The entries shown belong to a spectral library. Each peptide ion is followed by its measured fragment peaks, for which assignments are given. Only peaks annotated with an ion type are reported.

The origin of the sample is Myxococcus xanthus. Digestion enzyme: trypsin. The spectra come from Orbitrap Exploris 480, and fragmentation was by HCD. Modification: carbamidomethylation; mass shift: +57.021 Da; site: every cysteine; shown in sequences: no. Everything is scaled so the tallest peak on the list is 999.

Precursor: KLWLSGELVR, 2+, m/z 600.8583
(428.27 112) [b3] (541.35 68) [b4] (573.33 169) [y5] (660.37 472) [y6] (773.45 466) [y7] (959.53 999) [y8]
(1072.62 375) [y9]
Conf.: 0.99

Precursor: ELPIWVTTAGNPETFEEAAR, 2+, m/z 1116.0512
(258.16 48) [internal WV-CO] (286.16 56) [internal WV] (317.19 56) [y3] (322.18 45) [b3-H2O] (340.19 129) [b3] (387.20 33) [internal WVT]
(397.22 335) [internal PIW] (425.28 67) [a4] (435.26 132) [b4-H2O] (446.24 49) [y4] (453.27 136) [b4] (496.29 261) [internal PIWV]
(575.28 58) [y5] (611.35 61) [a5] (621.34 159) [b5-H2O] (639.35 215) [b5] (720.41 44) [b6-H2O] (738.42 237) [b6]
(823.40 87) [y7] (839.46 54) [b7] (922.50 36) [b8-H2O] (993.54 64) [b9-H2O] (994.99 64) [y18^2] (995.49 102) [y18^2 iso1]
(1011.55 58) [b9] (1049.49 756) [y9] (1163.53 192) [y10] (1220.56 957) [y11] (1291.59 427) [y12] (1392.64 380) [y13]
(1475.68 42) [y14-H2O] (1476.68 57) [y14-H2O iso1] (1493.69 999) [y14] (1592.75 471) [y15] (1778.84 280) [y16]
Conf.: 0.99

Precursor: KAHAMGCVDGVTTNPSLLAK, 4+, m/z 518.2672
(272.12 56) [internal VDG] (280.17 69) [internal PSL-H2O] (298.18 128) [internal PSL] (314.70 409) [y6^2] (331.24 129) [y3] (337.20 79) [b3]
(371.73 48) [y7^2] (378.67 190) [b7^2] (408.24 75) [b4] (411.26 76) [internal PSLL] (428.20 145) [b8^2] (444.32 105) [y4]
(476.71 59) [b9-H2O^2] (482.30 71) [internal PSLLA] (485.72 176) [b9^2] (514.23 561) [b10^2] (531.35 160) [y5] (539.28 67) [b5]
(563.76 229) [b11^2] (596.30 76) [b6] (605.28 280) [b12-H2O^2] (614.28 132) [b12^2] (628.40 999) [y6] (655.80 65) [b13-H2O^2]
(742.44 209) [y7] (756.33 114) [b7] (843.49 98) [y8] (855.40 65) [b8] (944.53 70) [y9] (970.43 55) [b9]
(1027.44 236) [b10] (1126.51 72) [b11]
Conf.: 0.99

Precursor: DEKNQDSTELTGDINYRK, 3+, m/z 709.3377
(347.20 156) [y5^2] (433.23 151) [y7^2] (450.69 111) [b8-H2O^2] (483.75 301) [y8^2] (487.22 109) [b4] (515.21 160) [b9-H2O^2]
(524.22 147) [b9^2] (540.29 240) [y9^2] (580.32 306) [y4] (604.82 98) [y10^2] (615.28 91) [b5] (627.98 219) [y16^3]
(631.29 104) [b11^2] (671.00 104) [y17^3] (693.40 324) [y5] (703.34 196) [p-H2O^3] (703.67 368) [p-NH3^3] (730.30 107) [b6]
(756.37 189) [y13^2] (808.43 231) [y6] (817.34 84) [b7] (820.40 121) [y14^2] (848.43 93) [y7-NH3] (865.45 985) [y7]
(877.42 328) [y15^2] (900.38 119) [b8-H2O] (918.39 114) [b8] (948.49 91) [y8-H2O] (949.48 129) [y8-NH3] (966.50 999) [y8]
(1029.42 108) [b9-H2O] (1030.40 148) [b9-NH3] (1047.43 369) [b9] (1079.58 279) [y9] (1160.52 109) [b10]
Conf.: 0.99